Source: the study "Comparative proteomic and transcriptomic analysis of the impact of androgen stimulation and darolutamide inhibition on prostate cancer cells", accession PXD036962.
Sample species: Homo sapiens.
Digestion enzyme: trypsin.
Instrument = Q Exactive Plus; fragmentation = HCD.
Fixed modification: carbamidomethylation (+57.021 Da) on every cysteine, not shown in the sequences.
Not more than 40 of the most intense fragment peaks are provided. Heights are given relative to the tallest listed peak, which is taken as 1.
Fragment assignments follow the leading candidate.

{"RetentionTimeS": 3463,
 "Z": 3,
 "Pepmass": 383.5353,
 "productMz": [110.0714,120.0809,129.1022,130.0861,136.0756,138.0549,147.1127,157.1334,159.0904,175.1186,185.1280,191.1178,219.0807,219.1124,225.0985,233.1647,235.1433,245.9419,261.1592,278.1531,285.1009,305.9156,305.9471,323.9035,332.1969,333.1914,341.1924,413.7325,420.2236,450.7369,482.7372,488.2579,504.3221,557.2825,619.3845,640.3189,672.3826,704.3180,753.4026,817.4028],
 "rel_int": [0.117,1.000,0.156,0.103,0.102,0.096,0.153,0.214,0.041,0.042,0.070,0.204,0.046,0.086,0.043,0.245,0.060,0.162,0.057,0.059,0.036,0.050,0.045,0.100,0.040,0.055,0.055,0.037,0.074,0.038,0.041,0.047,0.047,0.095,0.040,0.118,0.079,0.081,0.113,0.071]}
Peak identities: Imm-H at 110.0714 | Imm-F at 120.0809 | y1-H2O at 129.1022 | y1-NH3 at 130.0861 | y1 at 147.1127 | a2 at 157.1334 | Imm-W at 159.0904 | b2 at 185.1280 | internal-AF-CO at 191.1178 | internal-AF at 219.1124 | internal-HS at 225.0985 | internal-FL-CO at 233.1647 | internal-FL at 261.1592 | internal-M(ox)H at 285.1009 | b3 at 332.1969 | y2 at 333.1914 | y3 at 420.2236 | y7-CH4SO 2+ at 450.7369 | y7 2+ at 482.7372 | y4 at 557.2825 | y5-CH4SO at 640.3189 | y5 at 704.3180 | y6-CH4SO at 753.4026 | y6 at 817.4028
Peptide call: LAFLM(ox)HSWK (confidence 0.99)
Mods: oxidation on M5
Chemical formula: C55H81N13O12S
Error: -0.7 ppm
Protein: Cysteine--tRNA ligase, cytoplasmic (CARS1, P49589)
Species: Homo sapiens
Neutral mass: 1147.584 Da
Order taken from the database: L1-A2